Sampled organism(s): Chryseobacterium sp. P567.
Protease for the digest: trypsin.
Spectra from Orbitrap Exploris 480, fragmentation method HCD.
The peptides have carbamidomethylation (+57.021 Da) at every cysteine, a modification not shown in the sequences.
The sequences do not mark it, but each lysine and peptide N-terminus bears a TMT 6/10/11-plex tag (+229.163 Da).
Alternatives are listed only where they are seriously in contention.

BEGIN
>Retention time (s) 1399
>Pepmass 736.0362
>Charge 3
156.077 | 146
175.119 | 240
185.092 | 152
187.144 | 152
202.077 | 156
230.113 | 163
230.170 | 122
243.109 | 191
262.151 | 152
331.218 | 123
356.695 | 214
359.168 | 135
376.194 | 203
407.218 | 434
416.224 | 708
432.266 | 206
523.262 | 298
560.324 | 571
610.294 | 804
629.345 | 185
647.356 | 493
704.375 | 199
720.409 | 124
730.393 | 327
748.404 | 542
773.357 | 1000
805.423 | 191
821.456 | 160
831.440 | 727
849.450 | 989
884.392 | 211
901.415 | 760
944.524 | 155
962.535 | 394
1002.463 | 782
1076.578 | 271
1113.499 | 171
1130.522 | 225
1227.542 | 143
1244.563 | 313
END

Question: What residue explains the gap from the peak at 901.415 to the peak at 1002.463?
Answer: The distance between the peaks is 101.048, which fits the residue mass of threonine (T), 101.048.

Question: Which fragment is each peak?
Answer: y1 at 175.119, int(TQ) at 230.113, intact tag at 230.170, int(NQ) at 243.109, y2 at 262.151, b1 at 331.218, y3-17 at 359.168, y3 at 376.194, b2 at 432.266, y4 at 523.262, b3 at 560.324, y5 at 610.294, b4-18 at 629.345, b4 at 647.356, a5 at 720.409, b5-18 at 730.393, b5 at 748.404, y6 at 773.357, a6 at 821.456, b6-18 at 831.440, b6 at 849.450, y7-17 at 884.392, y7 at 901.415, b7-18 at 944.524, b7 at 962.535, y8 at 1002.463, b8 at 1076.578, y9-17 at 1113.499, y9 at 1130.522, y10-17 at 1227.542, y10 at 1244.563

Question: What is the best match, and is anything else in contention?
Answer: TTQSTTLNQTQYSFNSR [very strong, 99%]

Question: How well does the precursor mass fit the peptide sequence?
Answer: The expected m/z is 736.0361, making the error +0.1 ppm.

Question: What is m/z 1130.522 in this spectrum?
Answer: mz=1130.522; ion=y9; description=the last 9 residues (QTQYSFNSR), charge 1+